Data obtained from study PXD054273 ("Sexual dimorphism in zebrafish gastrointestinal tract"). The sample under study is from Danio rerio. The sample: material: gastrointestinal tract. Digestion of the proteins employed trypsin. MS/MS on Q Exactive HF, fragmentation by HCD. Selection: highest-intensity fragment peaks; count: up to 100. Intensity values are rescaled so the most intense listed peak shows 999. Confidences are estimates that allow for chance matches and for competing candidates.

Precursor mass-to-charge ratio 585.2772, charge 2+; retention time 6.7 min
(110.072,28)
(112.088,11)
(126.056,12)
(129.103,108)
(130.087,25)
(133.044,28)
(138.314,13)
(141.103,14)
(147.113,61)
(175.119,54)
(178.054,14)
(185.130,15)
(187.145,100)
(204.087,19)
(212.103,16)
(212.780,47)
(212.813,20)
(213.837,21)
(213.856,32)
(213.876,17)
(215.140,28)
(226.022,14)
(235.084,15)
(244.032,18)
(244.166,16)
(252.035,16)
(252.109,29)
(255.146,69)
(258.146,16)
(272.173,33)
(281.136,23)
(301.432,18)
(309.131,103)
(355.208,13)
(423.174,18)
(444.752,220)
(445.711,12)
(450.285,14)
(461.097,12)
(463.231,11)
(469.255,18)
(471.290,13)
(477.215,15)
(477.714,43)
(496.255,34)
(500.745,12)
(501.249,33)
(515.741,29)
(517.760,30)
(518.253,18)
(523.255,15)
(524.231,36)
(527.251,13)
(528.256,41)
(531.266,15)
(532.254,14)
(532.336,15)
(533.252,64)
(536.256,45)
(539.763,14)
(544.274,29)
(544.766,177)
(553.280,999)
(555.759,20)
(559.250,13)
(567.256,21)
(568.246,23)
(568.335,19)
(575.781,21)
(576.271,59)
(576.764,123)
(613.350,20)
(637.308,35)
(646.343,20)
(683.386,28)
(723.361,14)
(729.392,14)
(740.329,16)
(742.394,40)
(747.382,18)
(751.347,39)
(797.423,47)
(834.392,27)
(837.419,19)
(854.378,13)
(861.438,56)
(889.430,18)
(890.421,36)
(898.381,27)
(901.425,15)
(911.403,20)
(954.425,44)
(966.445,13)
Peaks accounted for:
| m/z | ion |
|---|---|
| 175.12 | y1 +R |
| 272.17 | y2 +P |
| 533.25 | y4 +NM[Oxidation] |
| 646.34 | y5 +I |
| 747.38 | y6 +T |
| 861.44 | y7 +N |
| 528.26 | y8++ +H[Carbamidomethyl] |
| 309.13 | b2 +NH[Carbamidomethyl] |
| 423.17 | b3 +N |
| 637.31 | b5 +TI |
| 751.35 | b6 +N |
| 898.38 | b7 +M[Oxidation] |
| 255.15 | y2-NH3 |
| 355.21 | y3-CH4SO |
| 469.26 | y4-CH4SO |
| 683.39 | y6-CH4SO |
| 797.42 | y7-CH4SO |
| 496.26 | y8-CH4SO++ |
| 834.39 | b7-CH4SO |
| 281.14 | a2 |
| 553.28 | precursor-CH4SO++ |
| 576.27 | precursor-H2O++ |
| 576.76 | precursor-NH3++ |
| 110.07 | Imm-H |
| 112.09 | Imm-R-NH3 |
Candidate: NH[Carbamidomethyl]NTINM[Oxidation]PR
Probability: 0.75
Not ruled out: something unlisted (0.25)
Neutral mass: 1168.540 Da